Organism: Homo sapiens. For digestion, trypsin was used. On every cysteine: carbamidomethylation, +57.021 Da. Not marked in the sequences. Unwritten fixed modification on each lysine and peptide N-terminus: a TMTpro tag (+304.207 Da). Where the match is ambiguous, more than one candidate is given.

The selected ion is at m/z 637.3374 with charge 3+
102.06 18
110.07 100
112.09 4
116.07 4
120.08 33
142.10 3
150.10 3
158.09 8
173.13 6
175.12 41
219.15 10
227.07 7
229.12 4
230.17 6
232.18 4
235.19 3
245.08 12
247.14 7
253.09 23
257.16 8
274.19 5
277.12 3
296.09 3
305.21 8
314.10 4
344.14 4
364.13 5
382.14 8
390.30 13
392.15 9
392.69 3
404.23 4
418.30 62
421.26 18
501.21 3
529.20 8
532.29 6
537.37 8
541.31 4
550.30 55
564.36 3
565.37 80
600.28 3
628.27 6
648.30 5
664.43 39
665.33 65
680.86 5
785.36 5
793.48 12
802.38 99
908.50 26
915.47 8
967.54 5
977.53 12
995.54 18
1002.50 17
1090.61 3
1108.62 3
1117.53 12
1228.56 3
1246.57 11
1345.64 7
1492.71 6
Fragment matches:
| m/z | ion |
|---|---|
| 102.06 | imm(E) |
| 110.07 | imm(H) |
| 112.09 | imm(R-NH3) |
| 120.08 | imm(F) |
| 158.09 | y1-NH3 |
| 175.12 | y1 |
| 219.15 | int(FV-CO) |
| 227.07 | int(ED-H2O) |
| 229.12 | int(VE) |
| 245.08 | int(ED) |
| 247.14 | int(FV) |
| 253.09 | int(HD) |
| 257.16 | y2-NH3 |
| 274.19 | y2 |
| 277.12 | int(EF) |
| 305.21 | intact tag |
| 344.14 | int(VED) |
| 364.13 | int(HDE-H2O) |
| 382.14 | int(HDE) |
| 390.30 | a1 |
| 392.15 | int(DEF) |
| 392.69 | y6-H2O 2+ |
| 404.23 | y3-NH3 |
| 418.30 | b1 |
| 421.26 | y3 |
| 529.20 | int(HDEF) |
| 532.29 | y4-H2O |
| 537.37 | a2 |
| 550.30 | y4 |
| 565.37 | b2 |
| 648.30 | y5-NH3 |
| 664.43 | b3 |
| 665.33 | y5 |
| 680.86 | b9 2+ |
| 785.36 | y6-NH3 |
| 793.48 | b4 |
| 802.38 | y6 |
| 908.50 | b5 |
| 915.47 | y7 |
| 967.54 | a6 |
| 977.53 | b6-H2O |
| 995.54 | b6 |
| 1002.50 | y8 |
| 1090.61 | b7-H2O |
| 1108.62 | b7 |
| 1117.53 | y9 |
| 1228.56 | y10-H2O |
| 1246.57 | y10 |
| 1345.64 | y11 |
| 1492.71 | y12 |
Candidate peptides:
1. LFVEDSIHDEFVR (prob. 99%)
Chemical formula: C81[13C]7H133N19[15N]2O26
Monoisotopic mass: 1908.9906 Da
Precursor error: -0.1 ppm
Explained intensity: 95%
Cleavages seen: 12 of 12
Measured neutral mass: 1908.990 Da
Residues whose order the peaks leave open: none